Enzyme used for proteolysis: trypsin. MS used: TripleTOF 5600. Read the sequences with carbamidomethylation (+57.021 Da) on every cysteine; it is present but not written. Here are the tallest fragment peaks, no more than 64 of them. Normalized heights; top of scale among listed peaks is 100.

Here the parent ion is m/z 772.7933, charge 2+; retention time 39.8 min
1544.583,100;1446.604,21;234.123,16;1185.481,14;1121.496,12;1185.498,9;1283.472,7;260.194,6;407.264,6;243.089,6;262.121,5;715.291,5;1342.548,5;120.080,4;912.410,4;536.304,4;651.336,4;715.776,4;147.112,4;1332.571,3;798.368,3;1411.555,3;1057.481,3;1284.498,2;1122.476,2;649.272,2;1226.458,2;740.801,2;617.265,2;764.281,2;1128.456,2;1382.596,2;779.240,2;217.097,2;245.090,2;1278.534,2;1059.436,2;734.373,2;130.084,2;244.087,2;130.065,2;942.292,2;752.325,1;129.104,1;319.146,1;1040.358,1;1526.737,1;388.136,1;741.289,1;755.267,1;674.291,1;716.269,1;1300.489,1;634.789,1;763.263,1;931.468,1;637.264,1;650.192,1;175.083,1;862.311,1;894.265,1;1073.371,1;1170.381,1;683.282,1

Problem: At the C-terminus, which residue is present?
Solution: The residue is lysine (K).

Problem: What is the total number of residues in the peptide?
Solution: Residue count: 12.

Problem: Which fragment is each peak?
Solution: 147.112: y1, 260.194: y2, 407.264: y3, 536.304: y4, 651.336: y5, 798.368: y6, 912.410: y7, 1059.436: y8, 1226.458: y9, 1283.472: y10, 715.776: y11^2+, 262.121: b2, 319.146: b3, 894.265: b7, 130.084: y1-NH3, 734.373: y6-CH4SO, 1128.456: y9-H3PO4, 1185.498: y10-H3PO4, 1332.571: y11-H3PO4, 245.090: b2-NH3, 1040.358: b9-H3PO4, 1300.489: b11-H3PO4, 234.123: a2, 764.281: prec-NH3^2+, 1544.583: prec, 120.080: immonium F

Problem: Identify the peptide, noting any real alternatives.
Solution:
* NFGS(ph)M(ox)NM(ox)DEFLK (confidence 0.99)

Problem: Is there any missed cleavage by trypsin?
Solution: No site was missed.